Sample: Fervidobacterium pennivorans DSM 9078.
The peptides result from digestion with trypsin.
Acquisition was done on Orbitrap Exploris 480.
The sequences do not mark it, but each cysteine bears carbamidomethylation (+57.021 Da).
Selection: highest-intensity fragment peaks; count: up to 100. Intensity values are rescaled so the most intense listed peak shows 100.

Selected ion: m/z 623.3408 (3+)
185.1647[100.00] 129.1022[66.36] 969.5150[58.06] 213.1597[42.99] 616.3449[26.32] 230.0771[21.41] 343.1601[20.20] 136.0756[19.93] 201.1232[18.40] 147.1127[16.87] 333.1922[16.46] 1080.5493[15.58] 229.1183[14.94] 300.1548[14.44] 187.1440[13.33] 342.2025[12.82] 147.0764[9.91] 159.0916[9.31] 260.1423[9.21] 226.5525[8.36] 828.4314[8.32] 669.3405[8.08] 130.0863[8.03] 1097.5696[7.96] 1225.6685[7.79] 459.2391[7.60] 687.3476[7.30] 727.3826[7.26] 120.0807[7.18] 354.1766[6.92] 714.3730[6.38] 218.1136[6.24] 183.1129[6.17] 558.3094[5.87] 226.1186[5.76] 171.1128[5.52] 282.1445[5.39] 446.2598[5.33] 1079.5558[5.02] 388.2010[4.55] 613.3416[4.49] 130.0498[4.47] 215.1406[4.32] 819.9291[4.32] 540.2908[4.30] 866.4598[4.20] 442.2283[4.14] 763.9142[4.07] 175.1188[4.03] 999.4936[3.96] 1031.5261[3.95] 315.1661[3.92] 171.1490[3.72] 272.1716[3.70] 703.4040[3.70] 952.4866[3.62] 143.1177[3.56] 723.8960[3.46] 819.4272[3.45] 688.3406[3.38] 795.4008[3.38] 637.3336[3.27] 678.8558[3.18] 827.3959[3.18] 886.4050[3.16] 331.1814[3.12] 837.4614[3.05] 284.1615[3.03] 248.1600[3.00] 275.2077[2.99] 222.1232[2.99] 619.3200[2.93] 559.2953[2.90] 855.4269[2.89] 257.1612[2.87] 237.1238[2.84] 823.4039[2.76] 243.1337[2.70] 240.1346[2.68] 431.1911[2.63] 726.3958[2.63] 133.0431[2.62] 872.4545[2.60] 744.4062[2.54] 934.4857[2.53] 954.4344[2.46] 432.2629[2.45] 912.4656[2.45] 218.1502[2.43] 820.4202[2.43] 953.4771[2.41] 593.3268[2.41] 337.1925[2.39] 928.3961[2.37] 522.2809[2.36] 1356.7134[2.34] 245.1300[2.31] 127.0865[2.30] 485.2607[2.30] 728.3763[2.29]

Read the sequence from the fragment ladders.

Precursor (3+) at m/z 623.3408: neutral mass 1867.001 Da.

y ladder from the C-terminus, baseline water + proton = 19.018:
y1 147.1127: +128.0949 = K
y2 333.1922: +186.0795 = W
y3 432.2629: +99.0707 = V
y5 616.3449: +184.0820 = possibly P + S
y6 744.4062: +128.0613 = Q
y7 872.4545: +128.0483 = Q
y8 969.5150: +97.0605 = P
y9 1097.5696: +128.0546 = Q
y10 1225.6685: +128.0989 = K
y11 1356.7134: +131.0449 = M
Subtracting the last y ion from MH+: 511.29 = an unread stretch

b series (read from the N-terminus; start 1.007, a proton):
b2 213.1597: +212.1524 = possibly L/I + V
b3 342.2025: +129.0428 = E

Given the precursor mass, the b ion at 342.2025 and the y ion at 1356.7134 break bonds that are 170.10 apart: possibly A + V, or G + L/I

Putting the steps together: <gap 212.1524>E<gap 170.10>MKQPQQ<gap 184.0820>VWK. This is not a full sequence.

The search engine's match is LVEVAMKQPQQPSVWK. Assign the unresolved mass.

212.1524 = LV (calculated 212.152)
170.10 = VA (calculated 170.106)
184.0820 = PS (calculated 184.085)
The peptide's calculated mass is 1867.003 Da.

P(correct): 0.99
What each peak is:
ion	m/z
y1-H2O	129.10
y1-NH3	130.09
internal VA-CO	143.12
y1	147.11
imm. W	159.09
internal VA	171.11
a2	185.16
internal VE-CO	201.12
b2	213.16
internal QP	226.12
internal VE	229.12
internal KQ	257.16
internal MK	260.14
internal EVA-H2O	282.14
internal PSV	284.16
internal EVA	300.15
internal AMK	331.18
y2	333.19
b3	342.20
internal QPQ	354.18
internal MKQ	388.20
y3	432.26
internal AMKQ	459.24
y8^2	485.26
y9-H2O^2	540.29
y10^2	613.34
y5	616.34
internal PQQPSV	637.33
y11^2	678.86
y12^2	714.37
y6-H2O	726.40
y6-NH3	727.38
y6	744.41
y13^2	763.91
y14-H2O^2	819.43
y14-NH3^2	819.93
y14^2	828.43
y7-NH3	855.43
y7	872.45
y8-NH3	952.49
y8	969.52
y9-H2O	1079.56
y9-NH3	1080.55
y9	1097.57
y10	1225.67
y11	1356.71